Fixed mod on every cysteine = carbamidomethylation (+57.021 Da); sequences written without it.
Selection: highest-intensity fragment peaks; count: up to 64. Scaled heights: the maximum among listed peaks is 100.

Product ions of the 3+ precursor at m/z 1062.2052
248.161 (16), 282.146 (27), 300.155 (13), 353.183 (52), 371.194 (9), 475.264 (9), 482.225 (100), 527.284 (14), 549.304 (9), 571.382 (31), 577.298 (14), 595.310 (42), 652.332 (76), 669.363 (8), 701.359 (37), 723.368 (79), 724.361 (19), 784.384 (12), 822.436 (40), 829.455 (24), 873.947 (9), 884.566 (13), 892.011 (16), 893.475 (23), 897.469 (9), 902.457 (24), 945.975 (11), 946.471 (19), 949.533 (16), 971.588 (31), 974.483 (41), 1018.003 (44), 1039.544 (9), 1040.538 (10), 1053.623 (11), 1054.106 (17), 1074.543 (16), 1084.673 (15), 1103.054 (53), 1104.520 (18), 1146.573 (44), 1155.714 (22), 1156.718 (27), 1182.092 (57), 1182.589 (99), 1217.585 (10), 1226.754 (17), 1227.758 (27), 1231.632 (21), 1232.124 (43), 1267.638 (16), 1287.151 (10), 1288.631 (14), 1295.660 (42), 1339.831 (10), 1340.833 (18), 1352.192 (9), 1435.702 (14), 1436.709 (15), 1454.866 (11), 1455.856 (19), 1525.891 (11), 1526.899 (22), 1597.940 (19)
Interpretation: [-17.0265]-QAVAEIGAVASGISGSGPTLFALCDKPETAQR (prob. 0.99)
Elemental formula: C137H222N38O47S
Backbone bonds with an ion: 21 of 31
Taxon: Escherichia coli
Residues whose order the peaks leave open: Q1-V3, P18-L20, A22-L23, C24-D25, P27-E28, T29-R32
Peak assignments: 475.264 y4, 701.359 y6, 829.455 y7, 1104.520 y9, 1288.631 y11, 1435.702 y12, 873.947 y15^2, 902.457 y16^2, 945.975 y17^2, 974.483 y18^2, 1018.003 y19^2, 1074.543 y20^2, 1103.054 y21^2, 1146.573 y22^2, 1182.092 y23^2, 1231.632 y24^2, 1295.660 y26^2, 1352.192 y27^2, 282.146 b3, 353.183 b4, 482.225 b5, 595.310 b6, 652.332 b7, 723.368 b8, 822.436 b9, 893.475 b10, 1287.151 y26-NH3^2, 577.298 b6-H2O, 300.155 internal-VAE, 371.194 internal-AVAE, 946.471 y17^2 13C, 1182.589 y23^2 13C, 1232.124 y24^2 13C, 1436.709 y12 13C

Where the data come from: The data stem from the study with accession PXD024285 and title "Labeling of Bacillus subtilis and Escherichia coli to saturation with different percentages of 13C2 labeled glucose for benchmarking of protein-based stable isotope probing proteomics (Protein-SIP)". Species in the dataset: Escherichia coli and Bacillus subtilis subsp. subtilis 6051-HGW. Sample conditions: strain: K12; material: cells; medium: M9 minimal medium with glucose; treatment: glucose-2-13C labeling; dose: 0% 13C2 glucose (natural abundance). The peptides result from digestion with trypsin. These are HCD spectra acquired on Q Exactive Plus.